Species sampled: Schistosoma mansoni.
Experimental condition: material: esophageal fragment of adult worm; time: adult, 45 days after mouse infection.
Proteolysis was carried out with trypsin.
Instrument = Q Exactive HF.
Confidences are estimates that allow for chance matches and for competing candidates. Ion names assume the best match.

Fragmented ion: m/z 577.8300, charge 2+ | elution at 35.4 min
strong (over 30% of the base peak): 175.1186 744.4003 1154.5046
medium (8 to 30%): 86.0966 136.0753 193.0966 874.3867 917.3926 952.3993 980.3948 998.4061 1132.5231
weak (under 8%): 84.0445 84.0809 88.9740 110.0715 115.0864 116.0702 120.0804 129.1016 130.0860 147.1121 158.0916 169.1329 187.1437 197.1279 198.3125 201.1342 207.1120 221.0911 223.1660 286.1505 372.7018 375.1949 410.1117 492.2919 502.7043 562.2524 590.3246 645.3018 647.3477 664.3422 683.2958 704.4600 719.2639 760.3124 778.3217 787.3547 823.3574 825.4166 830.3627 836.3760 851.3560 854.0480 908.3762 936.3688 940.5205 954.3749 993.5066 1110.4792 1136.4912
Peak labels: 175.1186 is y1 +R, 590.3246 is y6, 647.3477 is y7 +G, 744.4003 is y8 +P, 372.7018 is y8++, 940.5205 is y10 +PV, 158.0916 is y1-NH3, 197.1279 is b2-H2O, 187.1437 is a2, 86.0966 is Imm-L/I
Matches:
- ITPVPGSAVTGR [0.90]
Molecular formula: C50H87N15O16
Calculated mass: 1153.6455 Da
Bonds covered: 5 of 11
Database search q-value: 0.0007
Observed mass: 1153.645 Da